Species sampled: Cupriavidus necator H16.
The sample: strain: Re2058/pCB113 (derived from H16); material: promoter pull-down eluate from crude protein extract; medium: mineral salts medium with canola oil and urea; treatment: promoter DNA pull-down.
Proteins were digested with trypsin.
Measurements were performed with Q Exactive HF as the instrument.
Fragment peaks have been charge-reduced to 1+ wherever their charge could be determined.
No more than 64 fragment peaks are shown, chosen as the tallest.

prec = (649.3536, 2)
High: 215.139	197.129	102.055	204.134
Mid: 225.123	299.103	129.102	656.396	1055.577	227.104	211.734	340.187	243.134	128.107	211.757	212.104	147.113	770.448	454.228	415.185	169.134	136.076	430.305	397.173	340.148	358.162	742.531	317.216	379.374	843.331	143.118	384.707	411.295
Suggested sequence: (+42.01)-SLDGLNPELIGK, 0.80
Precursor neutral mass: 1296.693 Da
Interpreted peaks:
102.055	a1
129.102	y1-H2O
147.113	y1
204.134	y2
212.104	internal NP
215.139	a2
225.123	b2-H2O
227.104	internal PE
243.134	b2
317.216	y3
340.148	b3-H2O
340.187	internal PEL
358.162	b3
397.173	b4-H2O
415.185	b4
430.305	y4
454.228	internal LNPE
656.396	y6
770.448	y7
1055.577	y10